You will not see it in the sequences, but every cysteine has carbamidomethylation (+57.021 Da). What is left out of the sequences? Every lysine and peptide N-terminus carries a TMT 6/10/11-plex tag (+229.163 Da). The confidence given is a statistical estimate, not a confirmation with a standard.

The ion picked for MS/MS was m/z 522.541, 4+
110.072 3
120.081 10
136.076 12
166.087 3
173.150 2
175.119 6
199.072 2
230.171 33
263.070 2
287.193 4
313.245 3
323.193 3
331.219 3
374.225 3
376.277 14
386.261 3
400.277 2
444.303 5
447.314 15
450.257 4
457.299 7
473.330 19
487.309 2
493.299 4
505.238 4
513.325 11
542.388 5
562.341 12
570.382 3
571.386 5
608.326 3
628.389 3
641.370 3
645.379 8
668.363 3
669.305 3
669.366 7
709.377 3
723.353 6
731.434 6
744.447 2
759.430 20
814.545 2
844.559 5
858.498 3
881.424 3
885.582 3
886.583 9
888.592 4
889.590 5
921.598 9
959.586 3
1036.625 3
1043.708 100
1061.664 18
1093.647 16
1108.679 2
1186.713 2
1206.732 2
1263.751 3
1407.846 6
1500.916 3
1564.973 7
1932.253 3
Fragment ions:
376.277 → y1+
921.598 → y4+
1036.625 → y5+
1093.647 → y6+
1206.732 → y7+
1263.751 → y8+
287.193 → b1+
374.225 → b2+
608.326 → b4+
723.353 → b5+
881.424 → b7+
493.299 → a3+
120.081 → Imm-F
230.171 → cleaved tag
What it could be:
  GSFSDTGLGDGKMK: confident
Theoretical neutral mass: 2086.1337 Da
Cleavages seen: 10 of 13
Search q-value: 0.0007
Source protein: Thyroid hormone receptor-associated protein 3 (THRAP3, Q9Y2W1)
Organism: Homo sapiens
Observed mass: 2086.135 Da
Stretches of unproven order: F3-S4, G11-M13

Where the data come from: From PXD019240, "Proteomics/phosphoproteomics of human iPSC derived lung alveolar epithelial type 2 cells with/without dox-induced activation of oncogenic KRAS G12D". The sample originates from Homo sapiens. The sample: strain: iPSC line with NKX2-1 GFP and SFTPC tdTomato reporters; material: iPSC-derived alveolar epithelial type 2 cells; genotype: doxycycline-inducible KRAS G12D in AAVS1; extract: whole proteome; tmt mix: doxycycline vs vehicle. Proteolysis: trypsin. Analysis was carried out on Q Exactive HF-X. Note that fragments of known charge are reported as if singly charged.